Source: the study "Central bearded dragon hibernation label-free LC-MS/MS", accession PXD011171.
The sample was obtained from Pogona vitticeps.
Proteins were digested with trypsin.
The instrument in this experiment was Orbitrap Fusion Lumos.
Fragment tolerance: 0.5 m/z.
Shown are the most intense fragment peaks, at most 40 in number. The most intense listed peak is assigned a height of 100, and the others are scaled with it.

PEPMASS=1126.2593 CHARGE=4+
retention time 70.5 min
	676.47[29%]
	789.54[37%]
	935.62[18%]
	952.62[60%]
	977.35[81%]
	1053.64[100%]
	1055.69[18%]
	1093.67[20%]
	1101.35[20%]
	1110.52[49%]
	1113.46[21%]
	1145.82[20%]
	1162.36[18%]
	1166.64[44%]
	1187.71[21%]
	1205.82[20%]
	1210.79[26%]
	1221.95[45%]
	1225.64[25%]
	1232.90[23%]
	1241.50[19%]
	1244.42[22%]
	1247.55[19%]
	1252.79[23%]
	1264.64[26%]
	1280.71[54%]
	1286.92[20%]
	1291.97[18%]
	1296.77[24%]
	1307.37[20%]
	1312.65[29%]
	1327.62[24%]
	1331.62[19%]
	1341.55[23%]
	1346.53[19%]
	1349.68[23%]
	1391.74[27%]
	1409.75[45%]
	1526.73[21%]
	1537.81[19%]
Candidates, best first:
1. GYFNEEMQQTLSDPSDDTKGFFDPNTQENLTYLQLMER [good, 90%]
Formula: C195H289N49O70S2
Monoisotopic mass: 4501.0002 Da
Bonds covered: 9 of 37
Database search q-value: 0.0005
Source protein: Plectin isoform X1 (PLEC, A0A6J0ULI9)
Location: 2990-3027
Protein's organism: Pogona vitticeps
Measured neutral mass: 4501.008 Da
Stretches of unproven order: G1-L11, S12-T26, Q34-R38
Peak identities: y8 (1053.64), y7 (952.62), y10 (1280.71), b9-NH3 (1110.52), y11 (1409.75), y9 (1166.64), y6 (789.54), y5 (676.47), y11-H2O (1391.74), b11 (1341.55), b13-NH3 (1526.73), y12 (1537.81), y7-NH3 (935.62)